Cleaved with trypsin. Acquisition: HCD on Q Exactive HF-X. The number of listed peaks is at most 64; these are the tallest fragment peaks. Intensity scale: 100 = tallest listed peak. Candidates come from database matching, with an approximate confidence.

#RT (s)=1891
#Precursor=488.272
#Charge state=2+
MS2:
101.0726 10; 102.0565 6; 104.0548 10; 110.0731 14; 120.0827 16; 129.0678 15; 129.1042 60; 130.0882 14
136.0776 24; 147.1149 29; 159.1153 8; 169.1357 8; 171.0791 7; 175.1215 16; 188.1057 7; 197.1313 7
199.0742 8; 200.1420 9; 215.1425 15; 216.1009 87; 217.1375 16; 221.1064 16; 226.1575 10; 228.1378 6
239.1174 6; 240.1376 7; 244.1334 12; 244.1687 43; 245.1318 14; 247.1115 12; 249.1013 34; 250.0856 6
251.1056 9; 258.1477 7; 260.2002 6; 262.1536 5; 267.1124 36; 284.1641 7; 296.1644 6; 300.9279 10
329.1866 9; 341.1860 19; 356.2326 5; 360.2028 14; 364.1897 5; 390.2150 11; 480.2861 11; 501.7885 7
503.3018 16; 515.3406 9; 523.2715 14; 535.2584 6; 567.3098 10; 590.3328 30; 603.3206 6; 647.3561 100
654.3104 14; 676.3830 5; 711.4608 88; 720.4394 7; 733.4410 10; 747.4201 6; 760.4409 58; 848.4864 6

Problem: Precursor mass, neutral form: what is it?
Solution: It is 974.529 Da, since (m/z − 1.00728) × 2 gives that value.

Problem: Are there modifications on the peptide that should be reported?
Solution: None to report.

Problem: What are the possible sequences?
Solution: TNLGSIQSR, confident, 99%

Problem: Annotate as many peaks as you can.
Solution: immonium Q (101.0726); y1 (175.1215); a2 (188.1057); b2-NH3 (199.0742); b2 (216.1009); internal-LGS-H2O (240.1376); internal-LGS (258.1477); y2 (262.1536); b3 (329.1866); y3 (390.2150); y4 (503.3018); y5 (590.3328); y6 (647.3561); y7 (760.4409)

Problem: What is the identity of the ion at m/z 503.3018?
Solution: It is y4 at m/z 503.3018: the last 4 residues (IQSR), charge 1+.

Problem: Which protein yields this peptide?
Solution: Daptomycin-sensing surface protein LiaX (liaX, A0AAW9JQL8, Carnobacterium maltaromaticum), residues 474 to 482.

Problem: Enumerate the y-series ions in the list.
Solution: y1, y2, y3, y4, y5, y6 and y7.

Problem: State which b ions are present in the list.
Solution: b2 and b3.